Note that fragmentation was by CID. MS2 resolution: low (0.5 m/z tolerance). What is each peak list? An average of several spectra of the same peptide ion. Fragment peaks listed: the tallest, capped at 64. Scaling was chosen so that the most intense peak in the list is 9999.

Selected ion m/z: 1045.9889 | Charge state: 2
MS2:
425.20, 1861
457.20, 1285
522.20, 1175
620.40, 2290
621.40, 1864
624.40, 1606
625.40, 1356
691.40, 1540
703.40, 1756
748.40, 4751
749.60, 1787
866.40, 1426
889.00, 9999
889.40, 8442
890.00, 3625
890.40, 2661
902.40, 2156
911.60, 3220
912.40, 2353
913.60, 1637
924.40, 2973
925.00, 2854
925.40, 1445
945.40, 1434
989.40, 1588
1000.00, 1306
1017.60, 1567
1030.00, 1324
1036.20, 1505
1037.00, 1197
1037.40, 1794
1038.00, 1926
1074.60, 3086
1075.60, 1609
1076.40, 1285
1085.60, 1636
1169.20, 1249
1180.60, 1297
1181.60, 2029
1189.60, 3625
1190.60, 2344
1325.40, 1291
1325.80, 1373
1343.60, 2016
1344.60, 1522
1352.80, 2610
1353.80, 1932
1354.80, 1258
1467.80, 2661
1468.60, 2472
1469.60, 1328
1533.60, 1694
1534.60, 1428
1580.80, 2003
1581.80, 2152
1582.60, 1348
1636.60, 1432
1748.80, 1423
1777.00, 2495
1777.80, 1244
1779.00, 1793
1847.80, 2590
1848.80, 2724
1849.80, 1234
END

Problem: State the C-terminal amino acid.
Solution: It is lysine (K).

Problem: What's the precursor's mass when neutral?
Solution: It comes to 2089.963 Da, via (m/z − 1.00728) × 2.

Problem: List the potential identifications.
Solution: {"DGAAPVLDYDYYGAYNVPK": "confident"}

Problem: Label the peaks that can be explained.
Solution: y4 = 457.20, y5 = 620.40, y6 = 691.40, y7 = 748.40, y8 = 911.60, y9 = 1074.60, y10 = 1189.60, y11 = 1352.80, y12 = 1467.80, y13 = 1580.80, y15 = 1777.00, y15²⁺ = 889.00, b7 = 624.40, b9 = 902.40, b10 = 1017.60, b11 = 1180.60, b12 = 1343.60, b16 = 1748.80, b17 or y16 = 1847.80, y7 M+1 = 749.60, y8 M+1 = 912.40, y9 M+1 = 1075.60, y10 M+1 = 1190.60, b12 M+1 = 1344.60, y11 M+1 = 1353.80, y13 M+1 = 1581.80, y15 M+1 = 1777.80

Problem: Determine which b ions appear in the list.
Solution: b7, b9, b10, b11, b12 and b16.

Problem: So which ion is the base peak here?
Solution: m/z 889.00: y15²⁺, the last 15 residues (PVLDYDYYGAYNVPK), charge 2+.